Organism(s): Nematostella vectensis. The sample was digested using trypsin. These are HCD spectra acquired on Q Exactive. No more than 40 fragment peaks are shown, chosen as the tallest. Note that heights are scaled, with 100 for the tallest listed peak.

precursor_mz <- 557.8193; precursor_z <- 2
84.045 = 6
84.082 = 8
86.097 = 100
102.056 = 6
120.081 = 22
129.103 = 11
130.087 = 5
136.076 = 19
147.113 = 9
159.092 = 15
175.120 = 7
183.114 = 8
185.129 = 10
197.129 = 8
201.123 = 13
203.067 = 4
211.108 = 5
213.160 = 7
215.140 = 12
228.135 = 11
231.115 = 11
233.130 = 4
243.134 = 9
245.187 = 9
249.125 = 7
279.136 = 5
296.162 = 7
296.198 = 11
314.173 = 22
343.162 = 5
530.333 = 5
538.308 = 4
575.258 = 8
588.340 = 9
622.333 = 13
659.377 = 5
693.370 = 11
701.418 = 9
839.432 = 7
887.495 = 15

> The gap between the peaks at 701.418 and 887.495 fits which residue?
The spacing comes out at 186.077. That corresponds to tryptophan (W), residue mass 186.079.

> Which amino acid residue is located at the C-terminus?
Lysine, written K.

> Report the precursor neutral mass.
That works out to 1113.624 Da: (m/z − 1.00728) × 2.

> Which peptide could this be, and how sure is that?
LNWIDNIVK - confident, 99%

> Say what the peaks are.
84.082,imm. K-NH3
86.097,imm. L/I
129.103,y1-H2O
130.087,y1-NH3
147.113,y1
159.092,imm. W
211.108,b2-NH3
228.135,b2
343.162,IDN internal
588.340,y5
701.418,y6
887.495,y7

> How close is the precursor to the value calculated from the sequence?
Error in ppm: +5.2 (calculated m/z 557.8164).

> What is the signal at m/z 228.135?
m/z 228.135 is b2: the first 2 residues (LN), charge 1+.

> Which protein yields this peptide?
Peptidase S1 domain-containing protein (NEMVEDRAFT_v1g85993, A7RLC0), residues 249 to 257.

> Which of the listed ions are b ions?
b2.